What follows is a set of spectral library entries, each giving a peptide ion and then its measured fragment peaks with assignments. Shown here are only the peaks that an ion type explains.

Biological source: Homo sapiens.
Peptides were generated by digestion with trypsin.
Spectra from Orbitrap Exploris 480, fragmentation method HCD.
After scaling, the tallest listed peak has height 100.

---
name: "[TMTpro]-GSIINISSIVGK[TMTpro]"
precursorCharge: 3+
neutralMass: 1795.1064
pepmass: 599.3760
masses: [1058.616, 989.596, 971.584, 902.562, 894.556, 874.571, 807.526, 789.479, 761.483, 720.494, 675.436, 674.432, 647.440, 607.410, 562.352, 561.348, 544.341, 534.357, 508.341, 451.320, 449.268, 431.257, 362.236, 315.167, 305.214, 297.156, 228.134, 201.123, 200.139, 183.113, 173.128]
heights: [14, 3, 2, 8, 4, 2, 7, 100, 6, 6, 66, 4, 4, 57, 96, 5, 5, 12, 82, 18, 22, 2, 3, 2, 7, 8, 23, 4, 11, 4, 7]
ann: ["b8-H2O", "b7", "b7-H2O", "b6", "y6", "a6", "y5", "b5", "a5", "y4", "b4", "y10++", "a4", "y3", "b3", "y8++", "b3-H2O", "a3", "y2", "y1", "b2", "b2-H2O", "b1", "int NIS", "whole tag", "int NIS-H2O", "int IN", "int SI", "int IN-CO", "int SI-H2O", "int SI-CO"]
ID confidence: 99%

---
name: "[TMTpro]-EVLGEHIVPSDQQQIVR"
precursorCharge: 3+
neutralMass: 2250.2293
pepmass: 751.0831
masses: [1282.712, 1169.627, 1070.559, 1053.536, 1052.549, 973.507, 969.532, 941.538, 886.474, 832.473, 804.479, 771.447, 754.422, 703.431, 684.295, 646.410, 643.388, 591.346, 556.236, 541.812, 536.283, 535.783, 533.326, 505.331, 485.270, 476.265, 437.214, 434.257, 428.178, 324.130, 305.214, 300.119, 274.187, 267.109, 251.150, 239.114, 223.155, 187.071, 185.092, 175.119, 110.071]
heights: [6, 17, 50, 3, 3, 4, 4, 2, 2, 67, 8, 15, 1, 14, 3, 10, 2, 1, 2, 3, 2, 1, 11, 2, 43, 3, 1, 8, 2, 3, 4, 1, 1, 2, 2, 1, 3, 3, 1, 7, 100]
ann: ["y11", "y10", "y9", "y9-NH3", "y9-H2O", "y8", "b6", "a6", "y7", "b5", "a5", "y6", "y6-NH3", "b4", "int PSDQQQ", "b3", "y5", "b8++", "int PSDQQ", "b7++", "y9++ isotope", "y9++", "b2", "a2", "b6++", "b6-H2O++", "int LGEH", "b1", "int PSDQ", "int GEH", "whole tag", "int PSD", "y2", "int EH", "int HI", "int EH-CO", "int HI-CO", "int GE", "int PS", "y1", "imm(H)"]
ID confidence: 99%

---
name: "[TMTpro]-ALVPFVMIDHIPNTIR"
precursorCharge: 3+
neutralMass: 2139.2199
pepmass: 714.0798
masses: [1552.830, 1209.641, 1078.599, 965.516, 931.593, 850.489, 832.525, 600.346, 588.404, 583.321, 489.335, 376.251, 366.177, 344.197, 305.214, 175.119, 120.081, 110.071]
heights: [8, 9, 8, 15, 7, 28, 22, 47, 78, 6, 33, 15, 7, 8, 15, 14, 20, 100]
ann: ["y13", "y10", "y9", "y8", "b6", "y7", "b5", "y5", "b3", "y5-NH3", "b2", "b1", "int IDH", "int VPF", "whole tag", "y1", "imm(F)", "imm(H)"]
ID confidence: 99%